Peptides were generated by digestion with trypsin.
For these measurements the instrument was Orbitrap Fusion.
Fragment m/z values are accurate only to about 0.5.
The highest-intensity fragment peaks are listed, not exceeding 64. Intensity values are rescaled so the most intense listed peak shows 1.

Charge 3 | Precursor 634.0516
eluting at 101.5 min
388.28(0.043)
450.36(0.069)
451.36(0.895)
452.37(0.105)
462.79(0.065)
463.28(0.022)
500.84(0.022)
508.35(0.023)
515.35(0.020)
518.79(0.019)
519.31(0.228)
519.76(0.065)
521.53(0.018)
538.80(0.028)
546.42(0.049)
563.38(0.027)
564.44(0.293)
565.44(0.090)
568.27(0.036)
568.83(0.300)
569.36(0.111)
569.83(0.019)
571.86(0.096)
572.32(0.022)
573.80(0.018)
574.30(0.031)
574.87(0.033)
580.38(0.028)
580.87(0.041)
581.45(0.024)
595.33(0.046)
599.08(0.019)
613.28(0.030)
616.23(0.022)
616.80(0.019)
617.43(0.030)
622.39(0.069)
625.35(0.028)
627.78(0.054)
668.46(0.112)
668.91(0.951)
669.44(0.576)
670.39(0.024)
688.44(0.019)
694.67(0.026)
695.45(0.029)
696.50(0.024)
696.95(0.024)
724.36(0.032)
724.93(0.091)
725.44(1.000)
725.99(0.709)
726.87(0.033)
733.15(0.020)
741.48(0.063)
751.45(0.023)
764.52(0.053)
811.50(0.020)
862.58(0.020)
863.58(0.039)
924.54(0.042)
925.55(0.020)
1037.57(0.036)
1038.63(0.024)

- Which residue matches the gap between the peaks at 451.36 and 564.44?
  The match is leucine or isoleucine (L/I): gap 113.08, residue mass 113.08.

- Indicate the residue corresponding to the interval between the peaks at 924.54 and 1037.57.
  For a gap of 113.03, the match is leucine or isoleucine (L/I), with residue mass 113.08.

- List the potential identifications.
  [+304.2071]-GATYNIIVEALK[+304.2071] [99%]

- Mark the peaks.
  {"y1": 451.36, "y1 isotope": 452.37, "b7^2": 519.31, "y2-H2O": 546.42, "y2": 564.44, "y2 isotope": 565.44, "b8^2": 568.83, "b10^2": 668.91, "b11^2": 725.44, "y4": 764.52, "y5": 863.58, "b6": 924.54, "b6 isotope": 925.55, "b7": 1037.57, "b7 isotope": 1038.63}

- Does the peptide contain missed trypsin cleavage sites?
  No.